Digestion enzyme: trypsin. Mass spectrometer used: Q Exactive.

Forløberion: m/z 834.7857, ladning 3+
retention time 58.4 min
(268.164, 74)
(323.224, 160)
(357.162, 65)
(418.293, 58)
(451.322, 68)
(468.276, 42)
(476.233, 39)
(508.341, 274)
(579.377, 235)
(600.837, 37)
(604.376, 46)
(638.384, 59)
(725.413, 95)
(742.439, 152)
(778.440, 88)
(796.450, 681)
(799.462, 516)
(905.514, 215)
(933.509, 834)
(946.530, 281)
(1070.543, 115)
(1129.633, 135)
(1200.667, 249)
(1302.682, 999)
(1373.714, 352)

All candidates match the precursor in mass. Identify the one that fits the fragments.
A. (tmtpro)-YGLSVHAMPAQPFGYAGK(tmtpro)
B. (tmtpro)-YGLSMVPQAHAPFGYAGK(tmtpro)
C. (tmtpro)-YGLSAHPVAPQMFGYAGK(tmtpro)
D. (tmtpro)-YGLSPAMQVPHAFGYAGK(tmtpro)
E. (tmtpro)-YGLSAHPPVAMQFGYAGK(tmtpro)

Candidate C: (tmtpro)-YGLSAHPVAPQMFGYAGK(tmtpro). Matched fragment ions of the b and y series: 9 for A, 9 for B, 16 for C, 9 for D and 11 for E.

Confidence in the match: 0.99
Fragment matches:
268.164	int PVA
451.322	y1
468.276	b1
508.341	y2
579.377	y3
600.837	b9(2+)
638.384	b3
725.413	b4
742.439	y4
778.440	b5-18
796.450	b5
799.462	y5
905.514	a6
933.509	b6
946.530	y6
1129.633	b8
1200.667	b9
1302.682	y9
1373.714	y10